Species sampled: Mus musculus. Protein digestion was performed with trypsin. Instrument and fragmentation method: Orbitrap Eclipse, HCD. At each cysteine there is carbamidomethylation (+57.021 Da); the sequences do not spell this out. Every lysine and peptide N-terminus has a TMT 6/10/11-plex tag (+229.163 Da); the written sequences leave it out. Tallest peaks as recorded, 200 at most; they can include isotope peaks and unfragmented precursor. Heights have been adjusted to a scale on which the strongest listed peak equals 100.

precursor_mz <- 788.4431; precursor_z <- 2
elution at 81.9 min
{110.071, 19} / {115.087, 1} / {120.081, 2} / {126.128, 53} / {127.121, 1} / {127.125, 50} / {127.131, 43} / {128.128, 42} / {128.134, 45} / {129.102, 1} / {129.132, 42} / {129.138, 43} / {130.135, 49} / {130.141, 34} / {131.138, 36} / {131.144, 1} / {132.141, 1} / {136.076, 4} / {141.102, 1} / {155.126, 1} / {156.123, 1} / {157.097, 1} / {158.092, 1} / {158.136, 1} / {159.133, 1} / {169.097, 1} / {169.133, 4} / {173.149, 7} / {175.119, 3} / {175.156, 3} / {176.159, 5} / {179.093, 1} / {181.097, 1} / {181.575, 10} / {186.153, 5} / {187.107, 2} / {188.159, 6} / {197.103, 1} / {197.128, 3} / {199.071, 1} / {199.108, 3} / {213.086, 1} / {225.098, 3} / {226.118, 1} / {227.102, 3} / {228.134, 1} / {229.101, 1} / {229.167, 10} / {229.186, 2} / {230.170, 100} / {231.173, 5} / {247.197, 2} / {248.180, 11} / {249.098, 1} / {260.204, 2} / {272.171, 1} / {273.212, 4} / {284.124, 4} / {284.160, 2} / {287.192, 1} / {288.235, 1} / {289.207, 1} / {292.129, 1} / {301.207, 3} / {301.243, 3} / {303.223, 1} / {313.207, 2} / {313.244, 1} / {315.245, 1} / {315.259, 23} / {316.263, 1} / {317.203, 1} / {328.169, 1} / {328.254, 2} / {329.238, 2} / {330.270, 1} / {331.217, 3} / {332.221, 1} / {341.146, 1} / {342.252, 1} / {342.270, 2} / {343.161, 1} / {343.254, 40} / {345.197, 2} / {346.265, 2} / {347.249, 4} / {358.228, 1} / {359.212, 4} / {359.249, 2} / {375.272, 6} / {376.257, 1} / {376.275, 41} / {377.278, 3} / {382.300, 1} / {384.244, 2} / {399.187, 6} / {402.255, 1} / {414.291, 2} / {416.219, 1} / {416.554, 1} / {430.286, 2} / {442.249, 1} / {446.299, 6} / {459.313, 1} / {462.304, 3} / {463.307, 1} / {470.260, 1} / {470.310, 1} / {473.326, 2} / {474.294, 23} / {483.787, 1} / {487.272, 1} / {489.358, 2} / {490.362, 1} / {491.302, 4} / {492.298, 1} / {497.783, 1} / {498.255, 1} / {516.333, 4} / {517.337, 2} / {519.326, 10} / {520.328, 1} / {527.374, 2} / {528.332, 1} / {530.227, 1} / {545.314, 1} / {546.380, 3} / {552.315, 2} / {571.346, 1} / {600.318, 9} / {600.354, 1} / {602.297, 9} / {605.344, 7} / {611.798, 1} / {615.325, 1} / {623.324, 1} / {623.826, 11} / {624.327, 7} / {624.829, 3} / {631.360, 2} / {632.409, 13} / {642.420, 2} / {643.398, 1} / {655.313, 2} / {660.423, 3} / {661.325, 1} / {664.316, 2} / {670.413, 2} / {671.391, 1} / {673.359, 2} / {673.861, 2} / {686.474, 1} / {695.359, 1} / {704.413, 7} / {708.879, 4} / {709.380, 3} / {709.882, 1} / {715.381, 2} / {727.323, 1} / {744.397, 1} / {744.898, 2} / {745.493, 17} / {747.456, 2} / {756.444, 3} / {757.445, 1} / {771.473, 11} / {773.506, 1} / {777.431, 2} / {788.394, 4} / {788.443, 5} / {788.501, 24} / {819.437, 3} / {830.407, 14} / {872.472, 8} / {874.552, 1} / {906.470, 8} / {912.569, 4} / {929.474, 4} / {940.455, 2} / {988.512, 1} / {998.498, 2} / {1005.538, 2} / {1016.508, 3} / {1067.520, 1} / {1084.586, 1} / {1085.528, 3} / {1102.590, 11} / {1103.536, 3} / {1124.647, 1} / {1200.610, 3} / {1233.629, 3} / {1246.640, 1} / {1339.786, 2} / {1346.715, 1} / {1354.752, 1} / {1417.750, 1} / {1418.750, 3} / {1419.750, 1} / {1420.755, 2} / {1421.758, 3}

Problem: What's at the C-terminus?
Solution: Lysine (K).

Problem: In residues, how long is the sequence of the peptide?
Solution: It has 10 residues.

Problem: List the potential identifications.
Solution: LMPVSDVNDK 0.99

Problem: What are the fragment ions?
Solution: 230.170 intact tag | 126.128 reporter | 127.125 reporter | 130.135 reporter | 128.134 reporter | 129.138 reporter | 127.131 reporter | 128.128 reporter | 129.132 reporter | 376.275 y1 | 343.254 b1 | 131.138 reporter | 130.141 reporter | 315.259 a1 | 474.294 b2 | 1102.590 y8 | 872.472 b6 | 906.470 y6 | 605.344 y3 | 704.413 y4 | 446.299 a2 | 399.187 int(PVSD) | 231.173 intact tag isotope | 788.443 parent++ | 491.302 y2 | 377.278 y1 isotope | 1200.610 b9 | 1233.629 y9 | 819.437 y5 | 642.420 a4 | 284.160 int(PVS) | 670.413 b4 | 1005.538 y7 | 359.249 y1-NH3 | 1084.586 y8-H2O | 571.346 b3 | 127.121 reporter | 498.255 int(PVSDV) | 988.512 y7-NH3 | 328.169 int(MPV) | 132.141 reporter isotope | 316.263 a1 isotope | 131.144 reporter

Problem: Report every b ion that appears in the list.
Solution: b1, b2, b3, b4, b6 and b9.

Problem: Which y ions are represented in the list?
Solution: y1, y2, y3, y4, y5, y6, y7, y8 and y9.

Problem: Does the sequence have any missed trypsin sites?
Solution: None were missed.